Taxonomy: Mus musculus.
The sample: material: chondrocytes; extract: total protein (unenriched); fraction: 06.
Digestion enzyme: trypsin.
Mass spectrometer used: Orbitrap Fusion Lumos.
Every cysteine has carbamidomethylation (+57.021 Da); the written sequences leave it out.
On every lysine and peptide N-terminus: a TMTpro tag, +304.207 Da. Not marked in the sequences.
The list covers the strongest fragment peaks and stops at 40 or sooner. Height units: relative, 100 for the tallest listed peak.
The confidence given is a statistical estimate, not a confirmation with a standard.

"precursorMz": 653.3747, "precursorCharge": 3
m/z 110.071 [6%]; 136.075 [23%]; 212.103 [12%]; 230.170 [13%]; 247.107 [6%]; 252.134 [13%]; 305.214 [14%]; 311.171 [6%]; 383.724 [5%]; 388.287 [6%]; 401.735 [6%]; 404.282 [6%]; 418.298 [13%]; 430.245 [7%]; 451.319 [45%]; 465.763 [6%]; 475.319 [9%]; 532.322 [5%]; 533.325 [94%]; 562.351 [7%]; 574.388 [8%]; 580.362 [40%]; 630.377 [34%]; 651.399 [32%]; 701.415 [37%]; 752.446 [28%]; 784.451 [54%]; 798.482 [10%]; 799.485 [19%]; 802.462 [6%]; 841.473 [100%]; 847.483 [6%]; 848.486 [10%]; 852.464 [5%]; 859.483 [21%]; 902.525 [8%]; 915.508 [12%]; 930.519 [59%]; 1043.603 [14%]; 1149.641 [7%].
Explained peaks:
- y1 +K, 451.32
- y2 +E, 580.36
- y3 +A, 651.40
- y4 +T, 752.45
- y5 +Y, 915.51
- b1 +L, 418.30
- b2 +D, 533.33
- b3 +P, 630.38
- b4 +A, 701.42
- b5 +T, 802.46
- b6 +G, 859.48
- b7 +A, 930.52
- b8 +L, 1043.60
- y2-H2O, 562.35
- b5-H2O, 784.45
- b6-H2O, 841.47
- a7, 902.53
- immonium Y, 136.08
- cleaved tag, 305.21
Matches:
* LDPATGALYTAEK (confident)
Mods: only the fixed ones; Chemical formula: C76[13C]14H146N16[15N]4O27; Monoisotopic mass: 1957.1017 Da; Bonds covered: 12 of 12